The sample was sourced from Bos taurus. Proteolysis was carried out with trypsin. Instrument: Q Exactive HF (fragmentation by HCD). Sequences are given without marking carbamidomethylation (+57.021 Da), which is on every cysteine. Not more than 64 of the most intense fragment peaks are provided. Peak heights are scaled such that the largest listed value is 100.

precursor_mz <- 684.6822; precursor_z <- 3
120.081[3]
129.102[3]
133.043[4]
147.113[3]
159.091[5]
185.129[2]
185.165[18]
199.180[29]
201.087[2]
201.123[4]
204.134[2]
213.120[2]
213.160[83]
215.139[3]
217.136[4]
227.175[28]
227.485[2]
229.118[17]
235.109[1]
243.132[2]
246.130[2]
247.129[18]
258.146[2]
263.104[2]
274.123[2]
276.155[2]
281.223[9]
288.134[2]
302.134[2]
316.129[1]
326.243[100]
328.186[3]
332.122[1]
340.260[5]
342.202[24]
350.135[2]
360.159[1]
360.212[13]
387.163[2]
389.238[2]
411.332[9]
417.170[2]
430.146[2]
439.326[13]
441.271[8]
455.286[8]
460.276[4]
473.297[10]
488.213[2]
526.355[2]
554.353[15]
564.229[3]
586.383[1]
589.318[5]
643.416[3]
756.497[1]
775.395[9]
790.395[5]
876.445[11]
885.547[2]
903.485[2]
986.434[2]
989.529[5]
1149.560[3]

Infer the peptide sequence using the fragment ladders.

The precursor sits at m/z 684.6822 with charge 3+, so the neutral mass is 2051.025 Da.

y ions read from the C-terminal end; the starting point is water plus a proton (19.018):
y1 147.113: +128.095 = K
y2 276.155: +129.042 = E
y3 389.238: +113.083 = L/I
y4 460.276: +71.038 = A
y5 589.318: +129.042 = E
y6 775.395: +186.077 = W
y7 876.445: +101.050 = T
y8 989.529: +113.084 = L/I
y9 1149.560: +160.031 = C(+57.02)
How far from the last y ion to MH+? 902.47 = residues not identified by this step

From a start of one proton (1.007), the b ions read from the N-terminal end:
b2 227.175: +226.168 = a mass that would fit L/I + L/I
b ion 790.395: +563.220 = residues not identified by this step
b ion 903.485: +113.090 = L/I

From these steps alone: <226.168><563.220>LCLTWEALEK. L is written for L/I.

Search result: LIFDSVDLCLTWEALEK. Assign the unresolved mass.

LI accounts for the 226.168 gap (calc. 226.168).
FDSVD accounts for the 563.220 gap (calc. 563.223).
Whole peptide: calculated 2051.029 Da, measured 2051.025.

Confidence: 99%
Identified fragments:
120.08  immonium F
129.10  y1-H2O
133.04  immonium C(cam)
147.11  y1
159.09  immonium W
199.18  a2
227.18  b2
258.15  y2-H2O
276.16  y2
302.13  internal DSV
328.19  internal VDL
332.12  internal FDS-H2O
350.14  internal FDS
387.16  internal WEA
389.24  y3
460.28  y4
488.21  internal VDLC
589.32  y5
775.40  y6
790.40  b7
876.45  y7
903.49  b8
989.53  y8
1149.56  y9